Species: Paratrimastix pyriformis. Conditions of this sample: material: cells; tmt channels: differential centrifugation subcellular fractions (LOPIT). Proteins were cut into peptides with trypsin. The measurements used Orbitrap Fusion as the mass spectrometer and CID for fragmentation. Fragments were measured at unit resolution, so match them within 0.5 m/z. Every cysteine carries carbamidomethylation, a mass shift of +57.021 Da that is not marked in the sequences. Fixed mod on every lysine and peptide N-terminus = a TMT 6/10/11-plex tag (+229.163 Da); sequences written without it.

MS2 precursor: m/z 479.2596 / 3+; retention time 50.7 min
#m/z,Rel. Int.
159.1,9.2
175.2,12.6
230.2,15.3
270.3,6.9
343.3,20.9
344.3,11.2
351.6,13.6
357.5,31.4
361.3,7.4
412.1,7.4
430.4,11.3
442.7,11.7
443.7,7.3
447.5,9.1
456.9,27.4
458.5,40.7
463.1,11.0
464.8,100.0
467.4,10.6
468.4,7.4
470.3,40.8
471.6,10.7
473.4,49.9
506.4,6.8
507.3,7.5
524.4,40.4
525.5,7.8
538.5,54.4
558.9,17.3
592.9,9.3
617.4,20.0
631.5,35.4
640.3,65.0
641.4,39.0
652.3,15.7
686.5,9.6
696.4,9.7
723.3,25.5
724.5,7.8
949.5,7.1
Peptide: RTPEAQYWR (prob. 99%)
Modified residues: only the fixed ones
Precursor mass error: -0.1 ppm
Explained intensity: 48%
Bonds covered: 6 of 8
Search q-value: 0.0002
Protein match: U3 small nucleolar RNA-associated protein 15 (PAPYR_1865, A0ABQ8UVH2)
Protein's organism: Paratrimastix pyriformis
Neutral mass: 1434.757 Da
Residues whose order the peaks leave open: R1-T2, P3-E4
Ions assigned: 538.5 = b7++ | 473.4 = precursor-H2O+++ | 470.3 = b2-NH3 | 524.4 = y3 | 631.5 = b8++ | 357.5 = b4++ | 456.9 = b6++ | 723.3 = y5 | 343.3 = y2-H2O | 652.3 = y4 | 175.2 = y1 | 159.1 = imm(W) | 724.5 = y5 isotope | 525.5 = y3 isotope | 507.3 = y3-NH3 | 361.3 = y2 | 949.5 = y7 | 506.4 = y3-H2O